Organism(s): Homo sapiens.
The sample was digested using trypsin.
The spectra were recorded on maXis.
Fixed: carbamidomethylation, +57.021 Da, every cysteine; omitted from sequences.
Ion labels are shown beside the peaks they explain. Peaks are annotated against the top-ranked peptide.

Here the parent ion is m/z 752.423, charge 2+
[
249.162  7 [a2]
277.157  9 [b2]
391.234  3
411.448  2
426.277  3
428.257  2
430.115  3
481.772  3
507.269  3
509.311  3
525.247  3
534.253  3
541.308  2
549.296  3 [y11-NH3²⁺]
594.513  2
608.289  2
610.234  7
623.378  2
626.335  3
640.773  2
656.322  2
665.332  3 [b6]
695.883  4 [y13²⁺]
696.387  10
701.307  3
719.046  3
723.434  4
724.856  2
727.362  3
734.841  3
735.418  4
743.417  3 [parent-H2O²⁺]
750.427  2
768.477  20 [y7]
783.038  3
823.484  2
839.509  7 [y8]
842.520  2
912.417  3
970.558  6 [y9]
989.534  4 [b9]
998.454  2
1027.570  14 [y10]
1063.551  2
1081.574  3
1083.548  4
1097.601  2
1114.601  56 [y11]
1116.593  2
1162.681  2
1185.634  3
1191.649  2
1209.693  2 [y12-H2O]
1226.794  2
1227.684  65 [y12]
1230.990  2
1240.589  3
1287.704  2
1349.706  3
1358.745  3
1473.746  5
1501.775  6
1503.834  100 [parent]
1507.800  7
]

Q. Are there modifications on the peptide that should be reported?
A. Nope.

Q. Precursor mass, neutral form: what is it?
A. 1502.831 Da, the result of (m/z minus 1.00728) times 2.

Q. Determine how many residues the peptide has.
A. Residue count: 14.

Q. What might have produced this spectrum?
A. IYISGMAPRPSLAK
Conf.: 99%

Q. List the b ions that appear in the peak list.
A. b2, b6 and b9.